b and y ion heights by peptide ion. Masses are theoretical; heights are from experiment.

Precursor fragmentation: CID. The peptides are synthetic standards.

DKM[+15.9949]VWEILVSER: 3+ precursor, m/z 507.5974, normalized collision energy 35
BEGIN PEAKS
175.119: 30 = y1
196.086: 2 = b3(2+)
196.100: 2 = y3(2+)
244.129: 15 = b2
245.620: 55 = b4(2+)
245.635: 55 = y4(2+)
302.177: 93 = y5(2+)
304.162: 90 = y2
338.660: 31 = b5(2+)
358.719: 79 = y6(2+)
391.165: 438 = b3
391.194: 438 = y3
423.240: 31 = y7(2+)
459.723: 431 = b7(2+)
490.233: 999 = b4
490.262: 999 = y4
516.265: 915 = b8(2+)
516.280: 915 = y8(2+)
565.799: 369 = b9(2+)
565.814: 369 = y9(2+)
603.346: 291 = y5
609.315: 100 = b10(2+)
639.332: 47 = y10(2+)
673.837: 34 = b11(2+)
676.312: 47 = b5
703.379: 11 = y11(2+)
716.430: 68 = y6
805.355: 108 = b6
845.473: 42 = y7
918.439: 161 = b7
1031.523: 45 = b8
1031.552: 45 = y8
1130.591: 1 = b9
1130.620: 1 = y9
END PEAKS

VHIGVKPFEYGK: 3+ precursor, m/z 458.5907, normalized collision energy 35
BEGIN PEAKS
147.113: 4 = y1
204.124: 5 = b4(2+)
204.134: 5 = y2
237.135: 210 = b2
317.705: 3 = b6(2+)
322.158: 2 = y5(2+)
350.219: 91 = b3
366.232: 5 = b7(2+)
367.198: 34 = y3
370.684: 167 = y6(2+)
407.240: 12 = b4
434.732: 28 = y7(2+)
439.766: 6 = b8(2+)
484.266: 11 = y8(2+)
496.240: 11 = y4
504.287: 16 = b9(2+)
506.309: 59 = b5
569.319: 999 = y10(2+)
585.819: 2 = b10(2+)
614.330: 20 = b11(2+)
634.404: 20 = b6
637.848: 64 = y11(2+)
643.309: 21 = y5
740.361: 109 = y6
868.456: 7 = y7
878.525: 2 = b8
967.525: 2 = y8
1007.567: 1 = b9
1024.546: 2 = y9
1137.630: 1 = y10
END PEAKS

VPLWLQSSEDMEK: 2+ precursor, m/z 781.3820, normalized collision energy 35
BEGIN PEAKS
276.155: 24 = y2
310.213: 85 = b3
369.652: 8 = y6(2+)
407.196: 141 = y3
413.168: 20 = y7(2+)
477.198: 11 = y8(2+)
496.292: 149 = b4
522.223: 116 = y4
533.740: 9 = y9(2+)
609.376: 213 = b5
626.779: 81 = y10(2+)
651.265: 131 = y5
683.321: 53 = y11(2+)
731.848: 733 = y12(2+)
737.434: 243 = b6
738.297: 324 = y6
824.466: 62 = b7
825.329: 553 = y7
911.499: 30 = b8
953.388: 484 = y8
1040.541: 41 = b9
1066.472: 999 = y9
1155.568: 221 = b10
1252.551: 615 = y10
1286.609: 46 = b11
1365.635: 290 = y11
1415.651: 90 = b12
1462.688: 42 = y12
END PEAKS

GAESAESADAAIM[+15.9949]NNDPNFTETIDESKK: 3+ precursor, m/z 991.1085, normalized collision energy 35
BEGIN PEAKS
345.140: 3 = b4
360.200: 25 = y6(2+)
362.240: 10 = y3
416.178: 50 = b5
475.245: 22 = y8(2+)
491.282: 37 = y4
525.769: 34 = y9(2+)
545.220: 81 = b6
599.304: 97 = y10(2+)
606.309: 68 = y5
632.252: 76 = b7
656.325: 21 = y11(2+)
703.289: 77 = b8
704.851: 267 = y12(2+)
719.393: 50 = y6
762.365: 162 = y13(2+)
818.316: 117 = b9
819.386: 104 = y14(2+)
820.441: 115 = y7
876.408: 301 = y15(2+)
889.353: 77 = b10
949.925: 500 = y16(2+)
960.391: 140 = b11
1006.467: 195 = y17(2+)
1041.986: 377 = y18(2+)
1050.531: 13 = y9
1073.475: 146 = b12
1077.505: 335 = y19(2+)
1135.018: 573 = y20(2+)
1170.537: 437 = y21(2+)
1197.600: 22 = y10
1214.053: 890 = y22(2+)
1220.510: 75 = b13
1278.574: 999 = y23(2+)
1311.643: 13 = y11
1314.093: 310 = y24(2+)
1334.553: 36 = b14
1357.609: 366 = y25(2+)
1408.695: 139 = y12
1413.106: 22 = b27(2+)
1422.130: 42 = y26(2+)
1448.596: 8 = b15
1457.648: 9 = y27(2+)
1523.722: 16 = y13
1563.623: 110 = b16
1660.676: 5 = b17
1751.808: 4 = y15
1774.719: 4 = b18
1921.787: 5 = b19
END PEAKS

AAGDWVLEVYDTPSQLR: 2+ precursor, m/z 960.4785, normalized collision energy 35
BEGIN PEAKS
288.203: 18 = y2
315.130: 7 = b4
416.262: 33 = y3
490.246: 1 = y8(2+)
501.209: 38 = b5
503.294: 23 = y4
539.780: 3 = y9(2+)
600.278: 953 = b6
600.346: 953 = y5
604.301: 4 = y10(2+)
660.843: 15 = y11(2+)
701.394: 480 = y6
710.378: 7 = y12(2+)
713.362: 150 = b7
803.417: 35 = y13(2+)
816.421: 427 = y7
842.404: 246 = b8
860.931: 10 = y14(2+)
889.441: 8 = y15(2+)
924.960: 16 = y16(2+)
941.473: 648 = b9
979.484: 905 = y8
1078.553: 412 = y9
1104.536: 281 = b10
1207.595: 412 = y10
1219.563: 317 = b11
1320.611: 999 = b12
1320.679: 999 = y11
1417.663: 11 = b13
1419.748: 136 = y12
1504.695: 36 = b14
1605.827: 16 = y13
1632.754: 57 = b15
1745.838: 46 = b16
1777.875: 1 = y15
END PEAKS

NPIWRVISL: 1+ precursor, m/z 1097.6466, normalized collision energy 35
BEGIN PEAKS
325.187: 121 = b3
431.286: 4 = y4
511.266: 236 = b4
587.388: 155 = y5
667.367: 786 = b5
766.436: 399 = b6
773.467: 490 = y6
879.520: 393 = b7
886.551: 297 = y7
966.552: 999 = b8
983.604: 460 = y8
END PEAKS

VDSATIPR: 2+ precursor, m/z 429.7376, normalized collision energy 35
BEGIN PEAKS
175.119: 13 = y1
215.103: 460 = b2
272.172: 434 = y2
302.135: 91 = b3
322.690: 61 = y6(2+)
373.172: 167 = b4
380.203: 3 = y7(2+)
385.256: 308 = y3
474.219: 72 = b5
486.303: 913 = y4
557.341: 154 = y5
587.304: 164 = b6
644.373: 999 = y6
684.356: 2 = b7
759.400: 68 = y7
END PEAKS

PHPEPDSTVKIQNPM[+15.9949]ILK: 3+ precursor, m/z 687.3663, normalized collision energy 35
BEGIN PEAKS
231.111: 1 = b4(2+)
235.119: 150 = b2
260.197: 6 = y2
332.172: 4 = b3
337.151: 1 = b6(2+)
366.210: 1 = y6(2+)
373.281: 4 = y3
380.667: 1 = b7(2+)
430.239: 1 = y7(2+)
431.190: 1 = b8(2+)
461.214: 11 = b4
486.781: 6 = y8(2+)
520.316: 4 = y4
544.772: 5 = b10(2+)
550.828: 6 = y9(2+)
558.267: 5 = b5
600.363: 9 = y10(2+)
601.314: 20 = b11(2+)
617.369: 12 = y5
650.886: 8 = y11(2+)
665.344: 5 = b12(2+)
673.294: 16 = b6
694.403: 6 = y12(2+)
722.365: 9 = b13(2+)
731.412: 11 = y6
760.326: 2 = b7
770.891: 1 = b14(2+)
800.442: 46 = y14(2+)
844.409: 5 = b15(2+)
859.471: 16 = y7
861.374: 4 = b8
864.964: 4 = y15(2+)
900.951: 11 = b16(2+)
913.490: 999 = y16(2+)
957.493: 21 = b17(2+)
960.442: 9 = b9
972.555: 14 = y8
982.019: 3 = y17(2+)
1088.537: 3 = b10
1100.650: 9 = y9
1199.718: 2 = y10
1300.766: 1 = y11
1387.798: 1 = y12
1599.877: 1 = y14
END PEAKS

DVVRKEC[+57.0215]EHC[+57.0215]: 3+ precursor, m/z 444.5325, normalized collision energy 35
BEGIN PEAKS
179.048: 181 = y1
215.103: 52 = b2
223.079: 3 = y3(2+)
303.094: 7 = y4(2+)
314.171: 6 = b3
316.107: 34 = y2
364.208: 29 = b6(2+)
431.663: 77 = y6(2+)
444.224: 3 = b7(2+)
470.272: 126 = b4
508.745: 29 = b8(2+)
509.713: 132 = y7(2+)
559.247: 999 = y8(2+)
577.275: 696 = b9(2+)
598.367: 27 = b5
605.181: 38 = y4
608.782: 25 = y9(2+)
727.410: 2 = b6
734.223: 13 = y5
862.318: 5 = y6
887.440: 2 = b7
1016.483: 8 = b8
1018.419: 3 = y7
END PEAKS

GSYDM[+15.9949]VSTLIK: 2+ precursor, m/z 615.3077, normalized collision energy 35
BEGIN PEAKS
260.197: 98 = y2
281.184: 3 = y5(2+)
308.124: 25 = b3
330.718: 1 = y6(2+)
373.281: 137 = y3
404.236: 18 = y7(2+)
423.151: 98 = b4
461.749: 56 = y8(2+)
474.329: 272 = y4
543.281: 999 = y9(2+)
561.361: 683 = y5
570.186: 148 = b5
660.429: 274 = y6
669.255: 221 = b6
756.287: 110 = b7
807.464: 305 = y7
857.335: 61 = b8
922.491: 529 = y8
970.419: 126 = b9
1083.503: 619 = b10
1085.555: 72 = y9
END PEAKS

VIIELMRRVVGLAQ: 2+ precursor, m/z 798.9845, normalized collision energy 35
BEGIN PEAKS
326.244: 17 = b3
331.198: 9 = y3
388.219: 34 = y4
428.260: 7 = b7(2+)
449.783: 13 = y8(2+)
455.286: 69 = b4
487.287: 38 = y5
506.310: 129 = b8(2+)
515.303: 23 = y9(2+)
555.844: 79 = b9(2+)
568.370: 32 = b5
571.845: 440 = y10(2+)
586.356: 26 = y6
605.379: 109 = b10(2+)
633.889: 226 = b11(2+)
636.366: 46 = y11(2+)
690.431: 465 = b12(2+)
692.908: 42 = y12(2+)
699.411: 58 = b6
725.950: 999 = b13(2+)
742.457: 152 = y7
749.450: 99 = y13(2+)
855.512: 78 = b7
898.558: 20 = y8
1011.613: 58 = b8
1029.599: 25 = y9
1110.682: 18 = b9
1142.683: 13 = y10
1209.750: 74 = b10
1266.771: 7 = b11
1271.725: 17 = y11
1384.809: 4 = y12
1450.893: 35 = b13
END PEAKS